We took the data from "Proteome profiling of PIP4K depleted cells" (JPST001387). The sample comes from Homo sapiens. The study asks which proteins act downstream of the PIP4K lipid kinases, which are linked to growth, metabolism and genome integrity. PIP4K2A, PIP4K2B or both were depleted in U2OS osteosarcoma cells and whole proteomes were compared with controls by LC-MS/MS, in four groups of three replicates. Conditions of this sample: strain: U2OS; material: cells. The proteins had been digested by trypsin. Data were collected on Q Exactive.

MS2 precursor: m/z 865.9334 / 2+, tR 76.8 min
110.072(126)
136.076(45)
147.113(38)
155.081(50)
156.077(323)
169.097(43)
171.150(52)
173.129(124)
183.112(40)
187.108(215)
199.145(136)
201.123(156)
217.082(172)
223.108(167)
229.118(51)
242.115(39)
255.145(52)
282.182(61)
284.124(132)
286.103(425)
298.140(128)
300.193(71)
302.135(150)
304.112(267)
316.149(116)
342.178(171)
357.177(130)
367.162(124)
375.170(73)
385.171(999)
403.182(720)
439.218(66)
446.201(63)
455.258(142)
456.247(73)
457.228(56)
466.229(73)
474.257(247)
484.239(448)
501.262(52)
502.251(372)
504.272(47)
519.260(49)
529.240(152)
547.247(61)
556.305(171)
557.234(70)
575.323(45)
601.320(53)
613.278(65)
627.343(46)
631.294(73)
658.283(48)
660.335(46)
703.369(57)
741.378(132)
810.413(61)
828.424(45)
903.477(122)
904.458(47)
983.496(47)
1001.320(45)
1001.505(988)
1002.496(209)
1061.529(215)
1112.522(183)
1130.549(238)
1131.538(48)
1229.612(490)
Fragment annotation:
y1 +H 156.077
y2 +V 255.145
y3 +S 342.178
y4 +L 455.258
y5 +T 556.305
y6 +A 627.343
y8 +YN 904.458
y9 +P 1001.505
y9 2+ 501.262
y10 +E 1130.549
y11 +V 1229.612
b2 +VS 187.108
b3 +D 302.135
b4 +T 403.182
b5 +V 502.251
b6 +V 601.320
y9-H2O 983.496
b2-H2O 169.097
b3-H2O 284.124
b4-H2O 385.171
b5-H2O 484.239
a5 474.257
internal VV-CO 171.150
internal TV-CO 173.129
internal TV-H2O 183.112
internal VV 199.145
internal TV 201.123
internal DT 217.082
internal VE 229.118
internal TVV-H2O 282.182
internal SDT-H2O 286.103
internal DTV-H2O 298.140
internal TVV 300.193
internal SDT 304.112
internal DTV 316.149
internal PYNA 446.201
internal PYNAT 547.247
internal PYNATL 660.335
Imm-H 110.072
Imm-Y 136.076
Possible sequences:
  VSDTVVEPYNATLSVH (almost certain)
Calculated mass: 1729.8523 Da | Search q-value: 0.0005 | Observed mass: 1729.852 Da | Termini: one end was not made by the enzyme